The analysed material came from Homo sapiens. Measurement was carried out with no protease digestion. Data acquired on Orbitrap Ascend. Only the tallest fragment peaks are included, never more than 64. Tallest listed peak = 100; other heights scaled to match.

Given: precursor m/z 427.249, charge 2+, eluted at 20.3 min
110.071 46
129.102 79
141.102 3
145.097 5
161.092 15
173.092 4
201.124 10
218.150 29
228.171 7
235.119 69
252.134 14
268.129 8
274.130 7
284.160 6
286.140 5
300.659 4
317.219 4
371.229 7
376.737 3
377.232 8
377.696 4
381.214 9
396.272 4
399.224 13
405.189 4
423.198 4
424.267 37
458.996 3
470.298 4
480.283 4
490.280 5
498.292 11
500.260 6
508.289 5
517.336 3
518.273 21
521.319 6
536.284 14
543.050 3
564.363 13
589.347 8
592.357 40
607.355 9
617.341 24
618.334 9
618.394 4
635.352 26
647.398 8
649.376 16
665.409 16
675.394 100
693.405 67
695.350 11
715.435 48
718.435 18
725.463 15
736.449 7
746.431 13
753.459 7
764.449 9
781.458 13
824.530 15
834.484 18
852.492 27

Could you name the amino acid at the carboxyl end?
A = alanine.

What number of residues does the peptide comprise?
Residues: 9.

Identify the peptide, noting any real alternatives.
RPVAPATAA - 0.99

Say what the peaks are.
- 161.092: y2
- 424.267: b4
- 521.319: b5
- 592.357: b6
- 693.405: b7
- 764.449: b8
- 675.394: b7-H2O
- 746.431: b8-H2O
- 396.272: a4
- 564.363: a6
- 665.409: a7
- 736.449: a8

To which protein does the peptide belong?
Coiled-coil domain-containing protein 71L (CCDC71L, Q8N9Z2), residues 12 to 20.

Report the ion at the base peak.
m/z 675.394 is assigned as b7-H2O, that is, the first 7 residues (RPVAPAT), charge 1+ after loss of water.

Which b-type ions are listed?
b4, b5, b6, b7 and b8.

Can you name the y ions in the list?
y2.